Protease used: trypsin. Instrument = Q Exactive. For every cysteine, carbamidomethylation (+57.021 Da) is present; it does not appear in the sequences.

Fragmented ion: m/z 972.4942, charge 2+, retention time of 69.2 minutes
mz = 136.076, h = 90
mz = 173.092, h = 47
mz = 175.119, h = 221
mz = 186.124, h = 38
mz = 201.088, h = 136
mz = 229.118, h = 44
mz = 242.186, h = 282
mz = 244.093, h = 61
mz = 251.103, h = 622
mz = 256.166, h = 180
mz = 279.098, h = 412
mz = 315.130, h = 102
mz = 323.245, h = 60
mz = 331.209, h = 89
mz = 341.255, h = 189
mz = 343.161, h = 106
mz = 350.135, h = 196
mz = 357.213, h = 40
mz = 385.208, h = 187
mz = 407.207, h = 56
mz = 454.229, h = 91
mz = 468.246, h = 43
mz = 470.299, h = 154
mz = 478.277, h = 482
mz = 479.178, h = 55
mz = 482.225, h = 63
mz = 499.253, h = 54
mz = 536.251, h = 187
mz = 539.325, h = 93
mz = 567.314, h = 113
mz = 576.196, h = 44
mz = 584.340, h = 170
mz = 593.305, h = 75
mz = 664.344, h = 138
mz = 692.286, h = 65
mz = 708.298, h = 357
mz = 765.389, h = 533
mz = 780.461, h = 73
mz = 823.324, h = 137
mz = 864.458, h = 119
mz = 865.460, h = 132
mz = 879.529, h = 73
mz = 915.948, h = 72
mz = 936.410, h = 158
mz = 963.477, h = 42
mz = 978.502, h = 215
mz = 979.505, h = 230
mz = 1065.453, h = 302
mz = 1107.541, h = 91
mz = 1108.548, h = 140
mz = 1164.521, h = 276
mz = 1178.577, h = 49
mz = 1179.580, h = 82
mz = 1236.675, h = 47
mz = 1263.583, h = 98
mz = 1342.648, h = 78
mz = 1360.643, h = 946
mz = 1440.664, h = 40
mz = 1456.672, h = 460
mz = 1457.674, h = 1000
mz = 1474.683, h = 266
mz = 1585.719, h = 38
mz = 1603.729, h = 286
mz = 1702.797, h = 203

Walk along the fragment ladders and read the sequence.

For the precursor at m/z 972.4942 in charge state 2+, the neutral mass is 1942.974 Da.

y ions: C-terminus first, starting mass water plus a proton (19.018):
y1 175.119: +156.101 = R
y3 407.207: +232.088 = possibly M + T (order not shown)
y4 536.251: +129.044 = E
y6 708.298: +172.047 = possibly D + G (order not shown)
y7 823.324: +115.026 = D
y8 936.410: +113.086 = L/I
y9 1065.453: +129.043 = E
y10 1164.521: +99.068 = V
y11 1263.583: +99.062 = V
y12 1360.643: +97.060 = P
y13 1474.683: +114.040 = N
y14 1603.729: +129.046 = E
y15 1702.797: +99.068 = V
Spacing between the final y ion and MH+: 241.18 = possibly K + L/I (order not shown)

We read the b series from the N-terminus, starting from a proton (1.007):
b2 242.186: +241.179 = possibly K + L/I (order not shown)
b3 341.255: +99.069 = V
b4 470.299: +129.044 = E
b5 584.340: +114.041 = N
b7 780.461: +196.121 = possibly P + V (order not shown)
b8 879.529: +99.068 = V
b? 1236.675: +357.146 = a gap (residues unknown)

Combined: {241.179}VENPVVELD{172.047}E{232.088}R. These steps give only the mass of each gap. Mass does not tell L from I, so L stands for either.

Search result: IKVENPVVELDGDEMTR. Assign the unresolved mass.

IK accounts for the 241.179 gap (calc. 241.179).
GD accounts for the 172.047 gap (calc. 172.048).
MT accounts for the 232.088 gap (calc. 232.088).
The peptide's calculated mass is 1942.967 Da.

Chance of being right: 99%
Ions assigned: y1 (175.12); y3 (407.21); y4 (536.25); y6 (708.30); y7 (823.32); y8 (936.41); y9 (1065.45); y10 (1164.52); y11 (1263.58); y12 (1360.64); y13 (1474.68); y14 (1603.73); y15 (1702.80); y16^2 (915.95); b2 (242.19); b3 (341.26); b4 (470.30); b5 (584.34); b7 (780.46); b8 (879.53); b11 (1236.68); y13-H2O (1456.67); y14-H2O (1585.72); b3-H2O (323.25); b5-NH3 (567.31); prec-H2O^2 (963.48); VE internal (229.12); EN internal (244.09); VEN internal (343.16); KVE internal (357.21)